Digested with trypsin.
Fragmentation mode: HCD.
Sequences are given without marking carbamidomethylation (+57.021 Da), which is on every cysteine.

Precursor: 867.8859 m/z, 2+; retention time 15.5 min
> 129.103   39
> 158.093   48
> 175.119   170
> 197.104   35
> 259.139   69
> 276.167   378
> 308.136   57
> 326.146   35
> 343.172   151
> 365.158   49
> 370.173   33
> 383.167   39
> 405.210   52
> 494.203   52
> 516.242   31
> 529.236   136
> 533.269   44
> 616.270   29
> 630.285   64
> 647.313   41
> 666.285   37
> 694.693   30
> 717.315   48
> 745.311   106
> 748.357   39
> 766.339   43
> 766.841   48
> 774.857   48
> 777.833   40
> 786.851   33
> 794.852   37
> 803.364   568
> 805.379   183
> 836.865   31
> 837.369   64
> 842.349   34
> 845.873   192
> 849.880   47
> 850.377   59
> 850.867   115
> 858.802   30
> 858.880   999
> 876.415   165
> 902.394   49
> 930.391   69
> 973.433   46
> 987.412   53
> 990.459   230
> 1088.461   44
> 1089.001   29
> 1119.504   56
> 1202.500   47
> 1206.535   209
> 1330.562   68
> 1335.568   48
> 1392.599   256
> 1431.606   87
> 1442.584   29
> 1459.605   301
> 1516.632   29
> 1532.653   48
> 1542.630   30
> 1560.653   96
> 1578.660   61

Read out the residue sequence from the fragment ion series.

The neutral mass calculated from the precursor m/z 867.8859 and charge 2+ is 1733.757 Da.

y series, C-terminal residue first, counted from water plus a proton (19.018):
y1 175.119: +156.101 = R
y2 276.167: +101.048 = T
y3 405.210: +129.043 = E
y4 533.269: +128.059 = Q
y5 647.313: +114.044 = N
y6 748.357: +101.044 = T
y7 805.379: +57.022 = G
y8 876.415: +71.036 = A
y9 990.459: +114.044 = N
y10 1119.504: +129.045 = E
y11 1206.535: +87.031 = S
y12 1335.568: +129.033 = E
y13 1392.599: +57.031 = G
Last y ion to MH+: 342.17 = a gap, perhaps R + W

Starting from a proton (1.007), the b series reads from the N-terminus:
b 343.172: +342.165 = a gap, perhaps R + W
b 529.236: +186.064 = a gap, perhaps W, or A + D, or E + G
b 616.270: +87.034 = S
b 745.311: +129.041 = E
b 930.391: +185.080 = a gap, perhaps A + N, or G + Q
b 987.412: +57.021 = G
b 1088.461: +101.049 = T
b 1202.500: +114.039 = N
b 1330.562: +128.062 = Q
b 1459.605: +129.043 = E
b 1560.653: +101.048 = T
From the final b ion to the full peptide (MH+, water subtracted): 156.10 = R

These steps get as far as <342.165>GESENAGTNQETR, leaving the gaps open.

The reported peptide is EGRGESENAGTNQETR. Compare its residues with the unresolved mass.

Gap 342.165 -> EGR (342.165)
Whole peptide: calculated 1733.756 Da, measured 1733.757.

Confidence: very high
What each peak is: parent-H2O 2+ 858.880; y15 2+ 803.364; y2 276.167; b14 1459.605; y13 1392.599; y9 990.459; y11 1206.535; y7 805.379; y1 175.119; y8 876.415; b3 343.172; b5 529.236; b7 745.311; b15 1560.653; a14 1431.606; b9 930.391; y2-NH3 259.139; b13 1330.562; y5-NH3 630.285; y10 1119.504; b10 987.412; y3 405.210; a9 902.394; y1-NH3 158.093; a7 717.315; y14 2+ 774.857; a15 1532.653; y14-NH3 2+ 13C 766.841; y12 1335.568; b12 1202.500; y9-NH3 973.433; y4 533.269; b11 1088.461; y14-NH3 2+ 766.339; y5 647.313; y6 748.357; b4-NH3 383.167; y15-NH3 2+ 794.852; b3-NH3 326.146; y4-NH3 516.242; b15-H2O 1542.630; b14-NH3 1442.584; b6 616.270